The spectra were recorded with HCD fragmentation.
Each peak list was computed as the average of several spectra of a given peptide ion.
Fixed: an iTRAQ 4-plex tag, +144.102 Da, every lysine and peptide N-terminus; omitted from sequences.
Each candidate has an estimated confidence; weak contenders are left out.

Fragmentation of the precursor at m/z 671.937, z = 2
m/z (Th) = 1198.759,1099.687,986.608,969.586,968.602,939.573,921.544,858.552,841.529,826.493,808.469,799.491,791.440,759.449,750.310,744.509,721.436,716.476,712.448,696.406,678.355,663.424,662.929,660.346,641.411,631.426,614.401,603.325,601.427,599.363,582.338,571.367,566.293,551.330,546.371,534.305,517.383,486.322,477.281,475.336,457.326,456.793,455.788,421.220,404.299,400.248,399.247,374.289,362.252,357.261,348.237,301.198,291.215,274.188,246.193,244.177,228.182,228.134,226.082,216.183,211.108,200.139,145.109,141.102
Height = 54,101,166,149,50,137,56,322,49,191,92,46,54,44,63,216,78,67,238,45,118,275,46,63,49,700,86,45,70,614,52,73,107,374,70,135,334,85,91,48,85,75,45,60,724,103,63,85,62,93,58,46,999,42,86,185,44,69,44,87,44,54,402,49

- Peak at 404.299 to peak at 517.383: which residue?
  Gap 113.084: leucine or isoleucine (L/I), residue mass 113.084.

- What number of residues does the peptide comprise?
  Residues: 9.

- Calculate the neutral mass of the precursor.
  Computed: 1341.859 Da. Method: (m/z − 1.00728) × 2.

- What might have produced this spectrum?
  VIQNINLLK (firm, 99%)

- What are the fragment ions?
  291.22 = y1, 404.30 = y2, 517.38 = y3, 631.43 = y4, 744.51 = y5, 858.55 = y6, 986.61 = y7, 1099.69 = y8, 244.18 = b1, 357.26 = b2, 599.36 = b4, 712.45 = b5, 826.49 = b6, 939.57 = b7, 274.19 = y1-NH3, 614.40 = y4-NH3, 841.53 = y6-NH3, 969.59 = y7-NH3, 582.34 = b4-NH3, 216.18 = a1, 457.33 = a3, 571.37 = a4, 662.93 = precursor-H2O(2+), 663.42 = precursor-NH3(2+), 200.14 = int. NI-CO, 228.13 = int. NI, 145.11 = cleaved tag

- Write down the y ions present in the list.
  y1, y2, y3, y4, y5, y6, y7 and y8.